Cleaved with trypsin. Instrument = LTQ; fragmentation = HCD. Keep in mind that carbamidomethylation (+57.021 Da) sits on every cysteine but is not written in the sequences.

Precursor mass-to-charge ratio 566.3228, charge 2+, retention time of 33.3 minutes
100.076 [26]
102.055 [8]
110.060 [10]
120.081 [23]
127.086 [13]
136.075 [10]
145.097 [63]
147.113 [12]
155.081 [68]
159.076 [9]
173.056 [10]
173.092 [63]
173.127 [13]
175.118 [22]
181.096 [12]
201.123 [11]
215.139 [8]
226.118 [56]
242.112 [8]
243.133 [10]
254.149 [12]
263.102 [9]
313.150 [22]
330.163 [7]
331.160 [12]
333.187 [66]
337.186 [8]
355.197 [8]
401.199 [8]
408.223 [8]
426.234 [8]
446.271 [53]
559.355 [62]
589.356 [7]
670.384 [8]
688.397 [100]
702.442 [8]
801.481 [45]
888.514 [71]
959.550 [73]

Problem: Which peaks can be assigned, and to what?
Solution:
m/z 175.118: y1
m/z 333.187: y3
m/z 446.271: y4
m/z 559.355: y5
m/z 688.397: y6
m/z 801.481: y7
m/z 888.514: y8
m/z 959.550: y9
m/z 173.092: b2
m/z 331.160: b4
m/z 670.384: y6-H2O
m/z 155.081: b2-H2O
m/z 226.118: b3-H2O
m/z 313.150: b4-H2O
m/z 426.234: b5-H2O
m/z 145.097: a2
m/z 159.076: internal AS
m/z 173.127: internal SL-CO
m/z 201.123: internal SL
m/z 215.139: internal LE-CO
m/z 243.133: internal LE
m/z 330.163: internal SLE
m/z 401.199: internal ASLE
m/z 102.055: imm. E

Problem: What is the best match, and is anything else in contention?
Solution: ATASLEILGTR - secure

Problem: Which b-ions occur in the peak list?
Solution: b2 and b4.

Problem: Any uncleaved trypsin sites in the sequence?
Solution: No.

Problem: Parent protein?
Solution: Subtilisin-like protease SBT1.3 (SBT1.3, Q9FLI4), residues 485 to 495 (not unique: other genes encoding it, 2).

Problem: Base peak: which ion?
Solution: mz=688.397; ion=y6; description=the last 6 residues (EILGTR), charge 1+